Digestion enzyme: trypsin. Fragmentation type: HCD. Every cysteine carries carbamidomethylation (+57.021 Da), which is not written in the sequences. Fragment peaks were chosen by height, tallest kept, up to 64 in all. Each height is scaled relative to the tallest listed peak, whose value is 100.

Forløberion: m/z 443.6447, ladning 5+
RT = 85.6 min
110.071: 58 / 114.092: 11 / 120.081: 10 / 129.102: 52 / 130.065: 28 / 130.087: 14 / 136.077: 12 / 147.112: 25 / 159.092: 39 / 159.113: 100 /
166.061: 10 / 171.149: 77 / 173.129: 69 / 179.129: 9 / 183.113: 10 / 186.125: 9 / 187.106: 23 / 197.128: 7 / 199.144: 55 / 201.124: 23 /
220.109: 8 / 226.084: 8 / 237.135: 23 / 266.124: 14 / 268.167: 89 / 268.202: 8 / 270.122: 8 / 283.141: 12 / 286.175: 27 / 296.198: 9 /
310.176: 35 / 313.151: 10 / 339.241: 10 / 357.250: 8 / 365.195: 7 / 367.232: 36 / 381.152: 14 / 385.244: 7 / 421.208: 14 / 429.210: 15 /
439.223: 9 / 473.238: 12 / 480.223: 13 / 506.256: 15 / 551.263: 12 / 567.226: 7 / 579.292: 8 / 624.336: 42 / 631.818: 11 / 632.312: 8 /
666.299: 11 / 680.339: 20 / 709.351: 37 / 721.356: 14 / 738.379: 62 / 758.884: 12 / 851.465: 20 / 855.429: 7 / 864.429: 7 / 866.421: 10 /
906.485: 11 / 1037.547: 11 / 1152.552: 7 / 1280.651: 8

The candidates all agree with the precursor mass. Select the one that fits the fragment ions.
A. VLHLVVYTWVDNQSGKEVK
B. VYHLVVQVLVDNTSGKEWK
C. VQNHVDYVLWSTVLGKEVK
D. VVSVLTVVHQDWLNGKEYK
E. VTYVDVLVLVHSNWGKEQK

Candidate D.

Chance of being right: 99%
Assignments: 110.071 (imm(H)), 129.102 (y1-H2O), 130.087 (y1-NH3), 136.077 (imm(Y)), 147.112 (y1), 159.092 (imm(W)), 159.113 (internal-VS-CO), 171.149 (a2), 173.129 (internal-TV-CO), 183.113 (internal-TV-H2O), 186.125 (internal-GK), 187.106 (internal-VS), 199.144 (b2), 201.124 (internal-TV), 220.109 (y3 2+), 237.135 (internal-VH), 266.124 (internal-HQ), 268.167 (b3-H2O), 286.175 (b3), 310.176 (y2), 357.250 (a4), 365.195 (internal-VHQ), 367.232 (b4-H2O), 381.152 (internal-HQD), 385.244 (b4), 421.208 (y3-H2O), 429.210 (internal-NGKE), 439.223 (y3), 473.238 (y11 3+), 480.223 (internal-VHQD), 506.256 (y12 3+), 624.336 (y5), 631.818 (y10-H2O 2+), 632.312 (y10-NH3 2+), 709.351 (y11 2+), 721.356 (y6-NH3), 738.379 (y6), 758.884 (y12 2+), 851.465 (y7), 906.485 (y15-H2O 2+), 1037.547 (y8), 1152.552 (y9), 1280.651 (y10)